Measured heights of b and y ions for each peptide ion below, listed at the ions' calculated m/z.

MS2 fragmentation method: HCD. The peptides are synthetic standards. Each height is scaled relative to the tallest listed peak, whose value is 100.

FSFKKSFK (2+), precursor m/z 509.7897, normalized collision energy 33
* 147.113=45% <y1>
* 235.108=43% <b2>
* 294.181=18% <y2>
* 319.205=5% <y5²⁺>
* 363.203=16% <b6²⁺>
* 381.213=54% <y3>
* 392.739=37% <y6²⁺>
* 436.255=100% <y7²⁺>
* 509.308=76% <y4>
* 637.403=65% <y5>
* 725.398=22% <b6>
* 784.472=62% <y6>
* 871.504=52% <y7>

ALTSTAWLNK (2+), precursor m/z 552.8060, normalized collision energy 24
* 147.113=4% <y1>
* 185.128=42% <b2>
* 261.156=10% <y2>
* 286.176=16% <b3>
* 374.240=7% <y3>
* 460.745=19% <y8²⁺>
* 474.256=1% <b5>
* 517.287=4% <y9²⁺>
* 545.293=2% <b6>
* 560.319=13% <y4>
* 631.356=17% <y5>
* 731.372=2% <b7>
* 732.404=22% <y6>
* 819.436=39% <y7>
* 844.456=1% <b8>
* 920.484=100% <y8>

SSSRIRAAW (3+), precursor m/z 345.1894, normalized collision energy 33
* 175.071=10% <b2>
* 205.097=20% <y1>
* 276.134=4% <y2>
* 344.198=22% <b6²⁺>
* 379.717=8% <b7²⁺>
* 386.732=2% <y6²⁺>
* 415.236=6% <b8²⁺>
* 418.204=2% <b4>
* 430.248=39% <y7²⁺>
* 473.764=100% <y8²⁺>
* 503.272=7% <y4>
* 616.357=13% <y5>

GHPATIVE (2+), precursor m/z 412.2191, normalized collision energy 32
* 148.060=100% <y1>
* 195.088=41% <b2>
* 247.129=26% <y2>
* 292.140=6% <b3>
* 363.178=14% <b4>
* 464.225=39% <b5>
* 532.298=4% <y5>
* 577.309=35% <b6>
* 676.378=7% <b7>

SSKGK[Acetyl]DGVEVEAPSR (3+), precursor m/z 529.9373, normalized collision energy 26
* 175.071=3% <b2>
* 175.119=3% <y1>
* 180.106=10% <y3²⁺>
* 215.624=3% <y4²⁺>
* 262.151=3% <y2>
* 280.145=2% <y5²⁺>
* 303.166=1% <b3>
* 323.164=2% <b6²⁺>
* 329.680=13% <y6²⁺>
* 351.674=7% <b7²⁺>
* 359.204=46% <y3>
* 394.201=3% <y7²⁺>
* 401.209=13% <b8²⁺>
* 430.241=63% <y4>
* 443.735=1% <y8²⁺>
* 465.730=32% <b9²⁺>
* 515.264=9% <b10²⁺>
* 559.283=100% <y5>
* 579.786=7% <b11²⁺>
* 615.304=3% <b12²⁺>
* 645.320=12% <b6>
* 658.352=54% <y6>
* 702.342=23% <b7>
* 707.370=3% <y13²⁺>
* 750.886=2% <y14²⁺>
* 787.394=54% <y7>
* 801.410=31% <b8>
* 930.453=41% <b9>
* 1029.521=6% <b10>

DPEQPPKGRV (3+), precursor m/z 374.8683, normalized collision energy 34
* 213.087=4% <b2>
* 278.682=16% <y5²⁺>
* 327.208=100% <y6²⁺>
* 331.209=19% <y3>
* 342.130=1% <b3>
* 391.238=2% <y7²⁺>
* 455.759=11% <y8²⁺>
* 459.304=10% <y4>
* 504.285=4% <y9²⁺>
* 556.357=24% <y5>
* 653.409=39% <y6>
* 781.468=1% <y7>

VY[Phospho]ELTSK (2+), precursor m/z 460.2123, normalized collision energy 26
* 147.113=18% <y1>
* 234.145=22% <y2>
* 335.193=22% <y3>
* 343.105=40% <b2>
* 448.277=14% <y4>
* 472.148=34% <b3>
* 577.319=48% <y5>
* 585.232=11% <b4>
* 686.280=5% <b5>
* 820.349=100% <y6>